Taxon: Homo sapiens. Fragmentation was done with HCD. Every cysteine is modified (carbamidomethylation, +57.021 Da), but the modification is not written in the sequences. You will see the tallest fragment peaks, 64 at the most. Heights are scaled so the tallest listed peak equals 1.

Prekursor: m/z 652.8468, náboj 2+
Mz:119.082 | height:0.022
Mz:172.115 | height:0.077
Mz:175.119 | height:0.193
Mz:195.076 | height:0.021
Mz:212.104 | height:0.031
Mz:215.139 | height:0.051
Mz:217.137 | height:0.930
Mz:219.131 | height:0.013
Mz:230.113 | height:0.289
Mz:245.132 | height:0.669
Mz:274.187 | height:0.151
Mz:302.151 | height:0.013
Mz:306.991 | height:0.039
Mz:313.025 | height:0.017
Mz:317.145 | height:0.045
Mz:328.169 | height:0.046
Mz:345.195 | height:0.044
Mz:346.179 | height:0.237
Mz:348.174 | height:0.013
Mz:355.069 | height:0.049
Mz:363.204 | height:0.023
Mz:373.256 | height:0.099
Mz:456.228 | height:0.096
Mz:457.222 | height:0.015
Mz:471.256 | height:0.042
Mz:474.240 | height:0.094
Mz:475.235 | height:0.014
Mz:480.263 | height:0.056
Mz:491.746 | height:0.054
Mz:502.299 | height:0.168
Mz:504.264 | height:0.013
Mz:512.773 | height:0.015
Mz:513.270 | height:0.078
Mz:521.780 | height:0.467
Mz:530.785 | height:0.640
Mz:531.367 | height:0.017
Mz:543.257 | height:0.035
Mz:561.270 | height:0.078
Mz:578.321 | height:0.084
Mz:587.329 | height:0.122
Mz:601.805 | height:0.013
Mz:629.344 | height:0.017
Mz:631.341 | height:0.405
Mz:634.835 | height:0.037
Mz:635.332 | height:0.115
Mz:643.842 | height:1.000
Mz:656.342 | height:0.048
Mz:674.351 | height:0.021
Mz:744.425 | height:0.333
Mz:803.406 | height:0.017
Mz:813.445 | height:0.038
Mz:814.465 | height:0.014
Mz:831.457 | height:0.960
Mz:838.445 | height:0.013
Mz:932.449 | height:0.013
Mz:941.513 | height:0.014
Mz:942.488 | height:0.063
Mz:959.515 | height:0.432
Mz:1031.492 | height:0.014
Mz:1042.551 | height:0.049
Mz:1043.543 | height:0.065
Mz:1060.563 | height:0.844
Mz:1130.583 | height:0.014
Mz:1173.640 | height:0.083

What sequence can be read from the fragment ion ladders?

The precursor is at m/z 652.8468, its charge is 2+, and its neutral mass is 1303.679 Da.

The y-ion series, read from the C-terminus, with a start of 19.018 (water plus a proton):
y1 175.119: +156.101 = R
y2 274.187: +99.068 = V
y3 373.256: +99.069 = V
y4 502.299: +129.043 = E
y5 631.341: +129.042 = E
y6 744.425: +113.084 = L/I
y7 831.457: +87.032 = S
y8 959.515: +128.058 = Q
y9 1060.563: +101.048 = T
y10 1173.640: +113.077 = L/I
MH+ - last y ion: 131.05 = M

b series from the N-terminal end, starting value H+ (1.007):
b2 245.132: +244.125 = a gap consistent with F + P, or L/I + M
b3 346.179: +101.047 = T
b4 474.240: +128.061 = Q
b5 561.270: +87.030 = S
b6 674.351: +113.081 = L/I
b(n) 1130.583: +456.232 = a stretch of undetermined residues
(MH+ - H2O) less the final b ion: 156.09 = R

The spectrum matches MLTQSLEEVVR, whose calculated mass is 1303.681 Da. Note that the steps do not separate L from I.

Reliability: almost certain, 99%
Identified fragments: y1 (175.119), int TQ-H2O (212.104), int LT (215.139), a2 (217.137), int TQ (230.113), b2 (245.132), y2 (274.187), int TQS (317.145), b3-H2O (328.169), b3 (346.179), y3 (373.256), b4-H2O (456.228), y8-H2O 2+ (471.256), b4 (474.240), y8 2+ (480.263), y4 (502.299), y9-H2O 2+ (521.780), y9 2+ (530.785), b5-H2O (543.257), b5 (561.270), y10-H2O 2+ (578.321), y10 2+ (587.329), y5 (631.341), precursor-H2O 2+ (643.842), b6-H2O (656.342), b6 (674.351), y6 (744.425), y7-H2O (813.445), y7 (831.457), y8-H2O (941.513), y8-NH3 (942.488), y8 (959.515), y9-H2O (1042.551), y9-NH3 (1043.543), y9 (1060.563), b10 (1130.583), y10 (1173.640)